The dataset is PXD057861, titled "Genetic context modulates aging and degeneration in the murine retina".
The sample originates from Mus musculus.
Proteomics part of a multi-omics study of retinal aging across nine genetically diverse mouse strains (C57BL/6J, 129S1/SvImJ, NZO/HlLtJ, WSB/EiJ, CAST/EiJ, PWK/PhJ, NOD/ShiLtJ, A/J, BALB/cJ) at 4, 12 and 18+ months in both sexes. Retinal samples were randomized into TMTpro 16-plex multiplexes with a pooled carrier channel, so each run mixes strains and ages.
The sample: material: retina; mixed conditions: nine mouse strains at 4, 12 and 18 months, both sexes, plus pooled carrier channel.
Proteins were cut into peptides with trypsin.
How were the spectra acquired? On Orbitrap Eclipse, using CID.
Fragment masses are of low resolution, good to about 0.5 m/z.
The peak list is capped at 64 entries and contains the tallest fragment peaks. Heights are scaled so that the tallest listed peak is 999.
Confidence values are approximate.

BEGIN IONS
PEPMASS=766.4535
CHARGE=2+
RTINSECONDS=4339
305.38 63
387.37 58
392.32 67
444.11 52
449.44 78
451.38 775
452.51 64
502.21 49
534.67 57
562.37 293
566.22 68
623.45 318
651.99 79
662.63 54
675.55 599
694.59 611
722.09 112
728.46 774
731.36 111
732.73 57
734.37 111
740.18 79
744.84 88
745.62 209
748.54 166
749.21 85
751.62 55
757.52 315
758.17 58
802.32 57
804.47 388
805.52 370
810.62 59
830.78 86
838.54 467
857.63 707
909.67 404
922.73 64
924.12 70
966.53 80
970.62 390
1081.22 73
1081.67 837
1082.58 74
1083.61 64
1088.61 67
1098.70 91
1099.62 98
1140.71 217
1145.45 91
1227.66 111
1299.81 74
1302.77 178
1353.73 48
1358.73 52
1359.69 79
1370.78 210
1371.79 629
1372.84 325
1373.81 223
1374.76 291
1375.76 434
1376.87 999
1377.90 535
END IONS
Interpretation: [TMTpro]-SGLLYAGDK[TMTpro] (0.99)
Modifications: a TMTpro tag on the N-terminus and a TMTpro tag on K9
Chemical formula: C57[13C]14H116N12[15N]4O20
Neutral mass: 1530.892 Da
Assigned peaks:
mz,ion
451.38,y1
623.45,y3
694.59,y4
857.63,y5
970.62,y6
1140.71,y8
392.32,b1
449.44,b2
562.37,b3
675.55,b4
838.54,b5
909.67,b6
966.53,b7
1081.67,b8
810.62,a5
757.52,parent-H2O 2+
452.51,y1 iso1
1082.58,b8 iso1